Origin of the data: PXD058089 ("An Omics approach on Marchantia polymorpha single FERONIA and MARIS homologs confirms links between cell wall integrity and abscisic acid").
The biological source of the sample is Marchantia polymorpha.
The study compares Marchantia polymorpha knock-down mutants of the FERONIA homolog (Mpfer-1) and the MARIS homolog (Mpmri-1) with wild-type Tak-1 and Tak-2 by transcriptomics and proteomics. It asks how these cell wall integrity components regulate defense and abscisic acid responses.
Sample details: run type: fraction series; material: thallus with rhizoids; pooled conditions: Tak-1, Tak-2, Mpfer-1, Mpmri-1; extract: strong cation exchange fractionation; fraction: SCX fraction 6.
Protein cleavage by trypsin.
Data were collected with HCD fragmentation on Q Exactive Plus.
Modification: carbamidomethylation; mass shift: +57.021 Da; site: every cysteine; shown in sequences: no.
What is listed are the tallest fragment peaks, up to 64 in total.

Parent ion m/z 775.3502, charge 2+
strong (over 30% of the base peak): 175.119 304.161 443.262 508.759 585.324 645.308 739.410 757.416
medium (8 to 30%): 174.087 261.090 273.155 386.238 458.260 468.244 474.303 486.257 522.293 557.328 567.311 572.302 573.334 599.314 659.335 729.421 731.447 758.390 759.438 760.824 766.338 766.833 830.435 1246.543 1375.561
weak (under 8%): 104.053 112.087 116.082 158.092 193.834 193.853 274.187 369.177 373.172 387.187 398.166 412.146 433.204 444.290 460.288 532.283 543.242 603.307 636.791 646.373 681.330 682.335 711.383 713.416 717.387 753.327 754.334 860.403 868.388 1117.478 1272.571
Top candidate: METGDREQAVEER (very strong, 99%)
Mods: none | Elemental formula: C60H100N20O26S | Error: +1.3 ppm | Share of listed intensity explained: 31% | Bond coverage: 7 of 12 | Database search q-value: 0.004 | Taxon: Marchantia polymorpha
Fragment ions: 104.053 is imm. M; 112.087 is imm. R-NH3; 158.092 is y1-NH3; 175.119 is y1; 261.090 is b2; 304.161 is y2; 433.204 is y3; 508.759 is y8++; 603.307 is y5; 636.791 is y11-NH3++; 645.308 is y11++; 766.338 is p-H2O++; 766.833 is p-NH3++; 860.403 is y7; 1117.478 is b10; 1246.543 is b11; 1272.571 is y11-NH3; 1375.561 is b12